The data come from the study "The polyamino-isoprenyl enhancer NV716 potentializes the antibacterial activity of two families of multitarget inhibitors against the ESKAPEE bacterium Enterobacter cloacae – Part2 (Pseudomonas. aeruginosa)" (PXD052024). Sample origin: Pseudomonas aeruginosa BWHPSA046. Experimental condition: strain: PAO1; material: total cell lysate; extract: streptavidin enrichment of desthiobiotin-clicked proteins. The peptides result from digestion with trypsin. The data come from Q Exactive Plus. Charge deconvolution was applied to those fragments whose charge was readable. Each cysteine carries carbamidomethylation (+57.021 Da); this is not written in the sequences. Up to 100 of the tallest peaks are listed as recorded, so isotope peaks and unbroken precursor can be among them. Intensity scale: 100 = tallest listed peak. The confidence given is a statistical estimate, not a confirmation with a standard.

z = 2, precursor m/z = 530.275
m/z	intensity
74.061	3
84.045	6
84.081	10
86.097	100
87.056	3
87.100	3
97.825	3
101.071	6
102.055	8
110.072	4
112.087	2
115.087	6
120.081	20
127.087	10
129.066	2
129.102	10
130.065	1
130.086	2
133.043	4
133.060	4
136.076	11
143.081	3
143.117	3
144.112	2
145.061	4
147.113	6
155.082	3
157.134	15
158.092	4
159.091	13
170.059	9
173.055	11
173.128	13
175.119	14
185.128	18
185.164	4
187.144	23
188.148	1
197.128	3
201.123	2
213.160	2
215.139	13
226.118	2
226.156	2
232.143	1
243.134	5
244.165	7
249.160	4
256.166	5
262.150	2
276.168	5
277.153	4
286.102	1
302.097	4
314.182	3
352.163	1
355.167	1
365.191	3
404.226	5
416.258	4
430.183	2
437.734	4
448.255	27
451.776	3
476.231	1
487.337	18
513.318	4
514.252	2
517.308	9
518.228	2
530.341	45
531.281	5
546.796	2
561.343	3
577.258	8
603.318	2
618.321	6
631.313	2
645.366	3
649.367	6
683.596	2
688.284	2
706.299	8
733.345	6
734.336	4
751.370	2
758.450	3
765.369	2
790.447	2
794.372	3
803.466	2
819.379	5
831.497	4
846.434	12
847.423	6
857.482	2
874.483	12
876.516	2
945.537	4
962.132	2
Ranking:
1. (carb)-EELVQAATR | uncertain, 45%
Observed mass: 1058.535 Da
Ion assignments: 74.061: imm T, 84.045: imm E-H2O, 86.097: imm L/I, 87.100: imm L/I iso1, 101.071: imm Q, 102.055: imm E, 112.087: imm R-NH3, 145.061: a1+, 158.092: y1-NH3+, 173.055: b1+, 175.119: y1+, 276.168: y2+, 302.097: b2+, 314.182: y6-H2O++, 514.252: b4+, 645.366: y6+, 758.450: y7+